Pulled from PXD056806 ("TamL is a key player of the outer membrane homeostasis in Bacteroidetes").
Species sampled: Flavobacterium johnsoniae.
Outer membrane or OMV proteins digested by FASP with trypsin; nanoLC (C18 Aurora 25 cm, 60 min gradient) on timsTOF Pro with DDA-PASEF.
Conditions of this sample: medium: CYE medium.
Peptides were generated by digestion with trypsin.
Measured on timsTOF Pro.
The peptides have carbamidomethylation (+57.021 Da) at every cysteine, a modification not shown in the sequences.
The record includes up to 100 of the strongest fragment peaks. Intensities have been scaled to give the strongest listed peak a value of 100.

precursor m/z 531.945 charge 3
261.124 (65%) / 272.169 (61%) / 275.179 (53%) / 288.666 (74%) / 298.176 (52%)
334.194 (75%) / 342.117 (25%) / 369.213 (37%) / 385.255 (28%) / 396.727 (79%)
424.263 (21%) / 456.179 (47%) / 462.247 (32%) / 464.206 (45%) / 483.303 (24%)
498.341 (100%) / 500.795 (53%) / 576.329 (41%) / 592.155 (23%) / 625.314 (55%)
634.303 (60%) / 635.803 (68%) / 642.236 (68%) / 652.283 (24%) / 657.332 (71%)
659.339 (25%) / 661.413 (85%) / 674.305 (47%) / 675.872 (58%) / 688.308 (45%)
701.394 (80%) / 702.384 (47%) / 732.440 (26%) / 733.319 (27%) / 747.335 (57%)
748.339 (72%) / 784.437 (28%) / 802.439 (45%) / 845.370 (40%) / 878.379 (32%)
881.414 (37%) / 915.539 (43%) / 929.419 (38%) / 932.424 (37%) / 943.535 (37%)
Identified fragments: y2 +PR = 272.169, y3 +L = 385.255, y4 +L = 498.341, y5 +Y = 661.413, y6 +A = 732.440, b7 = 674.305, y7-NH3 = 802.439
Candidate: TGEESIGTSAYLLPR - 0.90
Elemental formula: C69H112N18O25
Share of listed intensity explained: 18%
Cleavages seen: 6 of 14
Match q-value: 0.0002
Protein: SusC/RagA family TonB-linked outer membrane protein (BKM63_11320, A0A1J7CKU4)
Precursor neutral mass: 1592.813 Da
Residues whose order the peaks leave open: T1-G7, T8-S9, P14-R15